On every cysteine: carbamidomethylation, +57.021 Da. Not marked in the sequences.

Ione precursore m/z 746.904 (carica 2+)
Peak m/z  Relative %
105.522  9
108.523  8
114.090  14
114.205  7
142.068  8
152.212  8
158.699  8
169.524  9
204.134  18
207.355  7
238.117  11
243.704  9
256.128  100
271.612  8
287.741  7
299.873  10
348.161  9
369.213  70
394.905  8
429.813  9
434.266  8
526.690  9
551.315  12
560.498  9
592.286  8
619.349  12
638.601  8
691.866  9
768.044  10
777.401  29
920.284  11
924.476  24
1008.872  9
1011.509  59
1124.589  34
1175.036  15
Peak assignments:
204.134  y2+ +GK
619.349  y6+
777.401  y8+ +TG
924.476  y9+ +F
1011.509  y10+ +S
1124.589  y11+ +L
256.128  b2+ +[+42.0106]-VN
369.213  b3+ +L
238.117  b2-H2O+
551.315  b5-H2O+
114.090  a1+
Match: [+42.0106]-VNLLSFTGSTQVGK - 99%
Theoretical neutral mass: 1491.7933 Da
Matched intensity: 63%
Backbone bonds with an ion: 7 of 13
Taxon: Homo sapiens
Precursor neutral mass: 1491.793 Da
Order not shown by the fragments: V1-N2, T7-G8, S9-V12, G13-K14

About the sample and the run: The biological source of the sample is Homo sapiens. The sample was digested using trypsin. Precursors were fragmented using HCD.